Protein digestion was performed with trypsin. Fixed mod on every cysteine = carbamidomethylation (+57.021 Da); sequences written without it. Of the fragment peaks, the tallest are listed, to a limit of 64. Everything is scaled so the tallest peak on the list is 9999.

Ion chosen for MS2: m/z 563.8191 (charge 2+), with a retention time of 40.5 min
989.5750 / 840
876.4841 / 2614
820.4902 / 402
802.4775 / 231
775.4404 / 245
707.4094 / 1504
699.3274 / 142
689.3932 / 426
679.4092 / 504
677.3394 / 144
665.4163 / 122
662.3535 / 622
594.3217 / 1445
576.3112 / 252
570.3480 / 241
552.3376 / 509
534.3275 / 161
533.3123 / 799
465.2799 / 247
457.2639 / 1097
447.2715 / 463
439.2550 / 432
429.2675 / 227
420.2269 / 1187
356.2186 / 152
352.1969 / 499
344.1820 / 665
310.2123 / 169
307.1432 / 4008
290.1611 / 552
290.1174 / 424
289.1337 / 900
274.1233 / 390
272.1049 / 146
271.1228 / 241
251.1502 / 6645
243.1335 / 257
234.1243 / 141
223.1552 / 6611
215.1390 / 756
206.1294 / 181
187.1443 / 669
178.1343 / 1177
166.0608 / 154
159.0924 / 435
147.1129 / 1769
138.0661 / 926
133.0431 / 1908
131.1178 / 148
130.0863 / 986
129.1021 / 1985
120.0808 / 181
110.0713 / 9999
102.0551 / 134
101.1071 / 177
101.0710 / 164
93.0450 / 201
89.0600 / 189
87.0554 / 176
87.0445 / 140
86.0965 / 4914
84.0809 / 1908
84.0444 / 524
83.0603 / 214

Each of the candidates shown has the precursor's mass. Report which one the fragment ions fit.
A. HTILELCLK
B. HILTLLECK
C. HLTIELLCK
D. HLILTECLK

C

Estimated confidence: 99%
What each peak is: 84.0444: immonium E-H2O, 84.0809: immonium K-NH3, 86.0965: immonium L/I, 101.1071: immonium K, 102.0551: immonium E, 110.0713: immonium H, 129.1021: y1-H2O, 130.0863: y1-NH3, 133.0431: immonium C(cam), 147.1129: y1, 187.1443: int(LT-CO), 215.1390: int(LT), 223.1552: a2, 243.1335: int(IE), 251.1502: b2, 274.1233: int(LC), 289.1337: y2-H2O, 290.1174: y2-NH3, 307.1432: y2, 344.1820: int(TIE), 352.1969: b3, 356.2186: int(IEL), 420.2269: y3, 447.2715: b4-H2O, 457.2639: int(LTIE), 465.2799: b4, 533.3123: y4, 576.3112: b5-H2O, 594.3217: b5, 662.3535: y5, 679.4092: a6, 689.3932: b6-H2O, 707.4094: b6, 775.4404: y6, 802.4775: b7-H2O, 820.4902: b7, 876.4841: y7, 989.5750: y8